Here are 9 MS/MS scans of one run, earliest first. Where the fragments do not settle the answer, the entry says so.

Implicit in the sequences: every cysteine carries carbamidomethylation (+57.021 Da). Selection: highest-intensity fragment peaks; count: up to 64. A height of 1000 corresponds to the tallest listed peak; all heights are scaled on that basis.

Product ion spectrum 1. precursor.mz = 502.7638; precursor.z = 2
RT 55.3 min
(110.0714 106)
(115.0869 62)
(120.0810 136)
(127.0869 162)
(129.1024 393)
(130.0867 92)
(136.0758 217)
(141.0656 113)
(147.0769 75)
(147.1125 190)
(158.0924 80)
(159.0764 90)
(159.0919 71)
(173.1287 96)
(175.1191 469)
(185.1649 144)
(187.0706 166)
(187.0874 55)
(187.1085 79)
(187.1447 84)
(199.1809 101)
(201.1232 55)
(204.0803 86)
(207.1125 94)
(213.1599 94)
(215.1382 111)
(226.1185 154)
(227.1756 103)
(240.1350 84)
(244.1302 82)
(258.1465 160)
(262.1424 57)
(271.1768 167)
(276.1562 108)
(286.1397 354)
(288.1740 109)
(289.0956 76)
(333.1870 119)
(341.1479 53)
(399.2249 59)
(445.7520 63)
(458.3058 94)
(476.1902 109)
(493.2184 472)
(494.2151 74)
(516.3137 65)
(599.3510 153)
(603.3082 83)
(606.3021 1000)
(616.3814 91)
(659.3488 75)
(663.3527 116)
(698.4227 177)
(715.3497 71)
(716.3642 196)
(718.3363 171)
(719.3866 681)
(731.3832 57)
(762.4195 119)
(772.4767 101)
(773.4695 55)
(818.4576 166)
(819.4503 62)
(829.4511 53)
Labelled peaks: 175.1191: y1, 333.1870: y3, 493.2184: y4, 606.3021: y5, 719.3866: y6, 818.4576: y7, 187.0706: b2, 286.1397: b3, 399.2249: b4, 158.0924: y1-NH3, 476.1902: y4-NH3, 159.0764: a2, 258.1465: a3, 185.1649: int. VI-CO, 199.1809: int. II-CO, 213.1599: int. VI, 227.1756: int. II
Possible peptides:
1) ADVIICGTR (0.95)
Mass error: +1.0 ppm
Share of listed intensity explained: 46%
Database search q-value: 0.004
Order not shown by the fragments: A1-D2, G7-T8

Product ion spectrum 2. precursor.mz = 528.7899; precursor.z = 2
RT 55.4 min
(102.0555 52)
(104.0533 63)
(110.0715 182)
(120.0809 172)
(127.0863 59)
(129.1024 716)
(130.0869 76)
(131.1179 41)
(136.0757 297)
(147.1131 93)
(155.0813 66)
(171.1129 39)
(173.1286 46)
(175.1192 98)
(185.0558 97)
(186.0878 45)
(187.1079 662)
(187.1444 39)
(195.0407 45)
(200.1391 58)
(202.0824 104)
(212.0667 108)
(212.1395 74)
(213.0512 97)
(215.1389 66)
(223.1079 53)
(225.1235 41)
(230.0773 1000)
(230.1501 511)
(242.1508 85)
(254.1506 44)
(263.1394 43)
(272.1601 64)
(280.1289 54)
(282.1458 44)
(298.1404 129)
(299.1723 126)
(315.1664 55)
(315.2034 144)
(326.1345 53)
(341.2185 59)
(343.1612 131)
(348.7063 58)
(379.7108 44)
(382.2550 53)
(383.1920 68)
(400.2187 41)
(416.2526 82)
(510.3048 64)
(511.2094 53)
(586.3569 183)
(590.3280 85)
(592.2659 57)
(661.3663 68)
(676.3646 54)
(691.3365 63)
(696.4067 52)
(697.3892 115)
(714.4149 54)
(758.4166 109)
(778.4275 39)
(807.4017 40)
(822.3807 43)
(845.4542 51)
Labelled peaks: no ion series assigned
Possible peptides: unidentified

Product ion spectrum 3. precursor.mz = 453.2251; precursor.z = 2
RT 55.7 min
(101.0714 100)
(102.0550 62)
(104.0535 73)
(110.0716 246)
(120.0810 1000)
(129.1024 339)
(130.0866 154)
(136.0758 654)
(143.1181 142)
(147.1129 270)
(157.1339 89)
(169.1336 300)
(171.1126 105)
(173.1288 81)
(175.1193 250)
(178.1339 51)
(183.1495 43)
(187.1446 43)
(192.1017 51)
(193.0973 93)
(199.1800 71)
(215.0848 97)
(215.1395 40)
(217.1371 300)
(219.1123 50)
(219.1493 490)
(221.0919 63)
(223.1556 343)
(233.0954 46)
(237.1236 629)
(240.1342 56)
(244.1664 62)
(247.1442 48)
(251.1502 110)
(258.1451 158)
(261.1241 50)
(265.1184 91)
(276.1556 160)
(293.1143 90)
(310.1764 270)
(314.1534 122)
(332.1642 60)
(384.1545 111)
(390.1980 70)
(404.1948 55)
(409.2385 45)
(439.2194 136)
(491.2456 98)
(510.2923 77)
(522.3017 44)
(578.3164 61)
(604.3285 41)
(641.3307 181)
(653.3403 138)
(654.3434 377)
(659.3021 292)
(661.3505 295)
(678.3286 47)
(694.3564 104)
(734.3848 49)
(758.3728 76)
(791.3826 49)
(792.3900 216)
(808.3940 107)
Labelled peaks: 147.1129: y1, 276.1556: y2, 439.2194: y3, 659.3021: y5, 758.3728: y6, 247.1442: b2, 129.1024: y1-H2O, 130.0866: y1-NH3, 258.1451: y2-H2O, 219.1493: a2, 384.1545: int. GYY, 102.0550: immonium E, 120.0810: immonium F, 136.0758: immonium Y
Possible peptides:
1) FVGYYEK (0.85)
Mass error: +2.8 ppm
Share of listed intensity explained: 39%
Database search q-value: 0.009
Order not shown by the fragments: G3-Y4

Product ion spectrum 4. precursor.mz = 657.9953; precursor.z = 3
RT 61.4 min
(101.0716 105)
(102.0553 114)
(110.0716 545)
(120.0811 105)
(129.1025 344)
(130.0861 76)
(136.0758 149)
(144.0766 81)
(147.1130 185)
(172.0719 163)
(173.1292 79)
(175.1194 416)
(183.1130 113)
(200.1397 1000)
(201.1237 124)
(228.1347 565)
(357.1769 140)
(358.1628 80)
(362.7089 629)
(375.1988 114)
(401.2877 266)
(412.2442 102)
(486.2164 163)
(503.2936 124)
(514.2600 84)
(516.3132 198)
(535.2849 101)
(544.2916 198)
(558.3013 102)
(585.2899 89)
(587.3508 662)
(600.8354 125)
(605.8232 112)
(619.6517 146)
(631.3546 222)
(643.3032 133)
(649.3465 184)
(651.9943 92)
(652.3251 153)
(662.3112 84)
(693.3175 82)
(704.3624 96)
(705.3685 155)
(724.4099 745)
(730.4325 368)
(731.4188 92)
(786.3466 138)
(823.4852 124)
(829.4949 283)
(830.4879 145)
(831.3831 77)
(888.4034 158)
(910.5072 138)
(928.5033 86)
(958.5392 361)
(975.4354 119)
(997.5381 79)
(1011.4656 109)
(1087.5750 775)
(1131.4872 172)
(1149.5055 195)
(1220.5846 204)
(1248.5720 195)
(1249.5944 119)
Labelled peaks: 175.1194: y1, 401.2877: y3, 587.3508: y5, 201.1237: b2, 183.1130: b2-H2O, 173.1292: a2, 651.9943: p-H2O^3, 652.3251: p-NH3^3, 101.0716: immonium Q, 102.0553: immonium E, 136.0758: immonium Y
Possible peptides:
1) SLIYGSEYETNQGELLR (0.55)

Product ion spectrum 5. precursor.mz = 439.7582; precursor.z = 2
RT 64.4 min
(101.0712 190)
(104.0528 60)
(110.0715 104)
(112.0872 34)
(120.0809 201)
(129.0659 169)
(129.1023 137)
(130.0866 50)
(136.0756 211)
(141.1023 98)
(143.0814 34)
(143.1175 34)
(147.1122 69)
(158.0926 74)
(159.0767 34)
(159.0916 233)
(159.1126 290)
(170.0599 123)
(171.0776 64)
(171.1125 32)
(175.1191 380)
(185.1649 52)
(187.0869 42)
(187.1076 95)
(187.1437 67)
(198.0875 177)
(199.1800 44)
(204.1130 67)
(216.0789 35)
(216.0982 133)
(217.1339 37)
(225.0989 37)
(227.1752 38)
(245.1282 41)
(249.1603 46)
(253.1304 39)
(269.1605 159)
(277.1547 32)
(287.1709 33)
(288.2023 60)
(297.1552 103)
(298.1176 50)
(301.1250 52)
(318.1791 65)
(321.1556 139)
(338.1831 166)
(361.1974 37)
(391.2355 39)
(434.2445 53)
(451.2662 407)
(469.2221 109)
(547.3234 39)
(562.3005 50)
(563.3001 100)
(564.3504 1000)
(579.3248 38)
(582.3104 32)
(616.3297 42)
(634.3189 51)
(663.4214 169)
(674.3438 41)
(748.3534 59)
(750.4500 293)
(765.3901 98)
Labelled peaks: 175.1191: y1, 338.1831: y2, 451.2662: y3, 564.3504: y4, 663.4214: y5, 750.4500: y6, 129.0659: b2, 216.0982: b3, 158.0926: y1-NH3, 321.1556: y2-NH3, 434.2445: y3-NH3, 547.3234: y4-NH3, 198.0875: b3-H2O, 297.1552: b4-H2O, 101.0712: a2, 159.0767: int. AS, 159.1126: int. SV-CO, 187.1076: int. SV, 199.1800: int. IL-CO, 227.1752: int. IL, 249.1603: int. LY-CO, 277.1547: int. LY, 112.0872: immonium R-NH3, 136.0756: immonium Y
Possible peptides:
1) GASVILYR (0.95)
Mass error: -0.3 ppm
Share of listed intensity explained: 61%
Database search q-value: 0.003
Order not shown by the fragments: G1-A2

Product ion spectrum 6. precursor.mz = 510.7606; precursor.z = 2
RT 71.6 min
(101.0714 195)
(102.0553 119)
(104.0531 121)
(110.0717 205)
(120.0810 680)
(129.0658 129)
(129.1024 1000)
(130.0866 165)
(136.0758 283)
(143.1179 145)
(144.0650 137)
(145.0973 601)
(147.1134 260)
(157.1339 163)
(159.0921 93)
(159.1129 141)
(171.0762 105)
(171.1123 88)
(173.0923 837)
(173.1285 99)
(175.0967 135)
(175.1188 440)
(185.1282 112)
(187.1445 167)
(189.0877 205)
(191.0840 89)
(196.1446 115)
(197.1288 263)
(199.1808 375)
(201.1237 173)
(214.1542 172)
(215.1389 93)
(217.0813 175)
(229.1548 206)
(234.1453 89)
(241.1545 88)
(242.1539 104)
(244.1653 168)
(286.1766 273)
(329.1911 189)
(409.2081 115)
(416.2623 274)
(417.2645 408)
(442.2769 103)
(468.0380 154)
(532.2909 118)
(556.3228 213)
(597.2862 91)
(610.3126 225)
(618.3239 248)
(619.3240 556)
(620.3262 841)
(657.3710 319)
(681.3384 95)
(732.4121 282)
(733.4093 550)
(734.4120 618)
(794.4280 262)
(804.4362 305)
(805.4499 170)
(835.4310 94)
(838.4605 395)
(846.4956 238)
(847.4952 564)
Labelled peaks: 175.1188: y1, 329.1911: y3, 442.2769: y4, 556.3228: y5, 657.3710: y6, 804.4362: y7, 217.0813: b2, 189.0877: a2, 120.0810: immonium F
Possible peptides:
1) DTFTNLGPR (0.90)
Mass error: +3.0 ppm
Share of listed intensity explained: 16%
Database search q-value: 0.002
Order not shown by the fragments: D1-T2, G7-P8

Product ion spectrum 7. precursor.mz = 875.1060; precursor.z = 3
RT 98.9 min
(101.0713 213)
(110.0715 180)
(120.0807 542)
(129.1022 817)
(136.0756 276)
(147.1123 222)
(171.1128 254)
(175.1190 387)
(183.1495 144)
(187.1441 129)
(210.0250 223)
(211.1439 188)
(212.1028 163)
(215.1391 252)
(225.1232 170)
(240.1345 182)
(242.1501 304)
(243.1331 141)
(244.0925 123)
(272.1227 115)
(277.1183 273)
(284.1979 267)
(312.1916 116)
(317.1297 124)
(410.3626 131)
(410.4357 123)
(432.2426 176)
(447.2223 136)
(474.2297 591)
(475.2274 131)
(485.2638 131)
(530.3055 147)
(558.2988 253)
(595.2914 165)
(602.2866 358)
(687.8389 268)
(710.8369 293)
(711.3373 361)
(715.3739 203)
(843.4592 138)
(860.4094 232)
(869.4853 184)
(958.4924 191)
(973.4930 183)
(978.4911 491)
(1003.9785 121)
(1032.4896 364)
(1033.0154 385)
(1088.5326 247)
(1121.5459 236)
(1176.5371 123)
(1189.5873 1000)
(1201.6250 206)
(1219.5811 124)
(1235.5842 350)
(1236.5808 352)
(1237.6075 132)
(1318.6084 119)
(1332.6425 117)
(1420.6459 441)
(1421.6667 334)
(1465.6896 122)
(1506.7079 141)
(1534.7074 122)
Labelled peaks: no ion series assigned
Possible peptides: no confident match

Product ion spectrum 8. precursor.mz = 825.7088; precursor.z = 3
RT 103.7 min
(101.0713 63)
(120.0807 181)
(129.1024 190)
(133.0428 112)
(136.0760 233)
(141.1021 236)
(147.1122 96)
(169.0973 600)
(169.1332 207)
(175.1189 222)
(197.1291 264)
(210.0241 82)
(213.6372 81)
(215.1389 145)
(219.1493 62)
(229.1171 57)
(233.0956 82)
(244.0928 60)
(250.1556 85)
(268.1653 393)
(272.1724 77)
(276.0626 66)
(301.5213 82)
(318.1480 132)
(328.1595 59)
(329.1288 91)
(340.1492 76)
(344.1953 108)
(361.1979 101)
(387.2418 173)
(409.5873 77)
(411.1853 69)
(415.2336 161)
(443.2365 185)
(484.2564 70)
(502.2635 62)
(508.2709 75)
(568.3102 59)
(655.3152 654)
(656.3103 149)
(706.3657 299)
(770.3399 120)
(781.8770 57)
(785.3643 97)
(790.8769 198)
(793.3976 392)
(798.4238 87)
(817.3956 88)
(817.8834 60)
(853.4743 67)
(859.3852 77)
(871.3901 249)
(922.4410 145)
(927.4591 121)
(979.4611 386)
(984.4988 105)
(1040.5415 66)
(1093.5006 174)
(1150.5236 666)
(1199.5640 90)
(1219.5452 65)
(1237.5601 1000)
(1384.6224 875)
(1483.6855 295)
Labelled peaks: 175.1189: y1, 272.1724: y2, 443.2365: y4, 655.3152: y6, 328.1595: y6^2, 770.3399: y7, 871.3901: y8, 1199.5640: y12, 785.3643: b7, 340.1492: b3-H2O, 411.1853: b4-H2O, 215.1389: a2, 101.0713: immonium Q, 133.0428: immonium C(cam), 136.0760: immonium Y
Possible peptides:
1) EIDADQLPACYGGTLTDPDGNPR (0.90)
Mass error: +1.0 ppm
Share of listed intensity explained: 21%
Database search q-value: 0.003
Order not shown by the fragments: E1-L7, P8-Y11, G12-L15, P18-D19, G20-N21

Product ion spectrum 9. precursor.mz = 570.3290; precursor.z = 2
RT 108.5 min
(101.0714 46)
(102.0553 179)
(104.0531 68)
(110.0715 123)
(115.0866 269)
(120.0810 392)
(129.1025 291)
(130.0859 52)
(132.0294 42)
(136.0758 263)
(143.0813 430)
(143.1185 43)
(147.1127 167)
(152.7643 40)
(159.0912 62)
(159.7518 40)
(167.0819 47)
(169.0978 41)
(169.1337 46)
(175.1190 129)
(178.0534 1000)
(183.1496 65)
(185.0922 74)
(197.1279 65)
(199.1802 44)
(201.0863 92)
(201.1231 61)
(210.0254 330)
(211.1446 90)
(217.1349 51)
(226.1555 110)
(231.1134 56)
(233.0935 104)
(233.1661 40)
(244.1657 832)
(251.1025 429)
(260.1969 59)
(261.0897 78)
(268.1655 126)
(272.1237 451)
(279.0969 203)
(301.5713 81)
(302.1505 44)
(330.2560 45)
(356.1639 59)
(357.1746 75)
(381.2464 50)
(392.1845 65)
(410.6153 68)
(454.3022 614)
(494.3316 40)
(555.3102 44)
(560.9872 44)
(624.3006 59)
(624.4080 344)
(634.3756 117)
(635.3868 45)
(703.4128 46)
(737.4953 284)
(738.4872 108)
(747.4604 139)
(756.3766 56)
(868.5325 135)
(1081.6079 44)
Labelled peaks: 147.1127: y1, 244.1657: y2, 454.3022: y4, 624.4080: y6, 737.4953: y7, 868.5325: y8, 143.0813: b2, 272.1237: b3, 129.1025: y1-H2O, 130.0859: y1-NH3, 226.1555: y2-H2O, 115.0866: a2, 268.1655: int. GIP, 302.1505: int. MLG, 381.2464: int. LGIP, 102.0553: immonium E, 104.0531: immonium M
Possible peptides:
1) AAEMLGIPLPK (0.99)
Mass error: +1.3 ppm
Share of listed intensity explained: 46%
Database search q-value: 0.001
Order not shown by the fragments: G6-I7, P8-L9

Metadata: Sample origin: Dreissena rostriformis bugensis. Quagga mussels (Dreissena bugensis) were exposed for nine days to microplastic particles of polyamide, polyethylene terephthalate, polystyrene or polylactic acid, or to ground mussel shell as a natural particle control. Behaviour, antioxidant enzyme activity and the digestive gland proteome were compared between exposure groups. Experimental condition: material: digestive gland. The peptides result from digestion with trypsin. Measurements were performed with Q Exactive HF-X as the instrument.